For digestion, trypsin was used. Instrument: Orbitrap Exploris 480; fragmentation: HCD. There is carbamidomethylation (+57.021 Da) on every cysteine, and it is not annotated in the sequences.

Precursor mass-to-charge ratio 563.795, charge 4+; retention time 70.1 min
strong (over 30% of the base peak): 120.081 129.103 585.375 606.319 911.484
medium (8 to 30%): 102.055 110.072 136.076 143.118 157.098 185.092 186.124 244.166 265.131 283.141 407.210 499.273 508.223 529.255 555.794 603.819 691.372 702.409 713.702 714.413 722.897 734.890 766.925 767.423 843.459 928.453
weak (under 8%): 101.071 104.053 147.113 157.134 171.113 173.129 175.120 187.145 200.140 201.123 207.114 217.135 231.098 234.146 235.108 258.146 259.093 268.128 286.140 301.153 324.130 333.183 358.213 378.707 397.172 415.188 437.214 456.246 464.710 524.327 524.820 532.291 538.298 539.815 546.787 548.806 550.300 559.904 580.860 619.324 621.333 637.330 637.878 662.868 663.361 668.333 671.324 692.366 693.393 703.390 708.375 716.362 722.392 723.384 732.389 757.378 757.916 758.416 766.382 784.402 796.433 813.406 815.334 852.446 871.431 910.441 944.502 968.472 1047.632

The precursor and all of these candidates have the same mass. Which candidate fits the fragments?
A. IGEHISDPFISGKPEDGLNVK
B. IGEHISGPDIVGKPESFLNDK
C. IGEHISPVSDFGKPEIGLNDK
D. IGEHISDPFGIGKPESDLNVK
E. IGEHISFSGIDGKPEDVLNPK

E - IGEHISFSGIDGKPEDVLNPK. Matches among the b and y ions: 7 for A, 6 for B, 6 for C, 6 for D and 18 for E.

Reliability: near certain
Ions assigned: {"147.113": "y1", "244.166": "y2", "358.213": "y3", "911.484": "y8", "456.246": "y8++", "548.806": "y10++", "606.319": "y11++", "662.868": "y12++", "691.372": "y13++", "734.890": "y14++", "713.702": "y20+++", "171.113": "b2", "437.214": "b4", "550.300": "b5", "637.330": "b6", "784.402": "b7", "871.431": "b8", "928.453": "b9", "129.103": "y1-H2O", "532.291": "b5-H2O", "619.324": "b6-H2O", "766.382": "b7-H2O", "910.441": "b9-H2O", "143.118": "a2", "258.146": "SGI internal", "286.140": "GID internal", "301.153": "DGK internal", "324.130": "GEH internal", "102.055": "imm. E", "110.072": "imm. H", "120.081": "imm. F"}